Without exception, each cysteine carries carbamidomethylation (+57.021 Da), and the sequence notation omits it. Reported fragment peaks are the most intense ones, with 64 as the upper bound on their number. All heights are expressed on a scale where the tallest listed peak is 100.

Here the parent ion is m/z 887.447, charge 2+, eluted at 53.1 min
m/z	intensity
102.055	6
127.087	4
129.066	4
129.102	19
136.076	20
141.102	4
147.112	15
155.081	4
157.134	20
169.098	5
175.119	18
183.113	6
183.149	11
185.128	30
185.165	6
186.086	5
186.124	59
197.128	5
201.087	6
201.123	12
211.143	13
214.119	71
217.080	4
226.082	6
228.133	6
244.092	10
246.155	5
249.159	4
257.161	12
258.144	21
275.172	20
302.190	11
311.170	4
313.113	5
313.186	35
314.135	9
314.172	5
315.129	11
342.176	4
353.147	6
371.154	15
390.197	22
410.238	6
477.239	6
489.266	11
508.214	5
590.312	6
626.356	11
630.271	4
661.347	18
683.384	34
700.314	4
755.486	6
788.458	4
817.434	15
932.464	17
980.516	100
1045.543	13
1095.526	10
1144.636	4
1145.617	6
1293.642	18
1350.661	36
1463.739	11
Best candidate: LAENSDVLDGVATVDQK 99%
Mods: none
Theoretical neutral mass: 1772.8792 Da
Intensity explained: 31%
Organism: Phaeodactylum tricornutum
Stretches of unproven order: L1-A2, N4-D6, G10-V11
Marked peaks: y1 = 147.112, y2 = 275.172, y3 = 390.197, y4 = 489.266, y5 = 590.312, y6 = 661.347, y8 = 817.434, y9 = 932.464, y10 = 1045.543, b2 = 185.128, b3 = 314.172, b6 = 630.271, y1-H2O = 129.102, y2-H2O = 257.161, y2-NH3 = 258.144, b11-H2O = 1095.526, a2 = 157.134, internal GVA = 228.133, internal AEN = 315.129, imm. E = 102.055

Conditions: The material is from Phaeodactylum tricornutum. Recorded for this sample: strain: Pt1 CCMP2561; material: cells; time: 7 days. The protease here was trypsin. How were the spectra acquired? On Q Exactive HF, using HCD.